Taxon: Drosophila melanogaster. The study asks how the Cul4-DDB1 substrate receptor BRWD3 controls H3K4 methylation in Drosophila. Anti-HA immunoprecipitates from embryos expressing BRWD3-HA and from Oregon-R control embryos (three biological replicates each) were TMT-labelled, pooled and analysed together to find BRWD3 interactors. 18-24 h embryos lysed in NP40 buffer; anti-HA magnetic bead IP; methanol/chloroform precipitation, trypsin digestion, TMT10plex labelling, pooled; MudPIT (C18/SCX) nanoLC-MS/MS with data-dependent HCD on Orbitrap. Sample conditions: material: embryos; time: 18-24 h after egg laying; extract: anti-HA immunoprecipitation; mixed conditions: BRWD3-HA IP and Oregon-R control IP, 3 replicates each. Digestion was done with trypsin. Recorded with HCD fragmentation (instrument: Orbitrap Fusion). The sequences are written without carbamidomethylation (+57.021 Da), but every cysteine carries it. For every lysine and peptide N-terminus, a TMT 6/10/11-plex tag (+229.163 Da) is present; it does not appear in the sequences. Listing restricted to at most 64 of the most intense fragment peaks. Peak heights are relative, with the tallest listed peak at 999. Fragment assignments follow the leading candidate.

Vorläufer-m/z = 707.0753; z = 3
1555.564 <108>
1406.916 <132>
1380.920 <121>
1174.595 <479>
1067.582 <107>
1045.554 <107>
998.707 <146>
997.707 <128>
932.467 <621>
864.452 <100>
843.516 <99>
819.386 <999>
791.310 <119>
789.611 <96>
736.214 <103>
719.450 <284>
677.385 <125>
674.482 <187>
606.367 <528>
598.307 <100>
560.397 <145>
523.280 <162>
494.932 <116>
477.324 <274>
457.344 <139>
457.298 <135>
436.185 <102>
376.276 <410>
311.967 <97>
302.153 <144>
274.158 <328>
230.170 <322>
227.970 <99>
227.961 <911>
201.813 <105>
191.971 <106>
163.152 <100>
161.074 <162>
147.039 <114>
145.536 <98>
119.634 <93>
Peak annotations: b5 (819.386), b6 (932.467), y3 (606.367), b8 (1174.595), y1 (376.276), intact tag (230.170), y4 (719.450), y2 (477.324), b2 (457.298), b7 (1045.554)
Peptide matches:
  NICSDLLELLIETK (99%)
PTMs: only the fixed ones
Formula: C88[13C]8H165N19[15N]2O29S
Calculated monoisotopic mass: 2118.2012 Da
Precursor mass error: +1.4 ppm
Share of listed intensity explained: 47%
Observed mass: 2118.204 Da
Residues the ladder does not order: N1-I2, C3-D5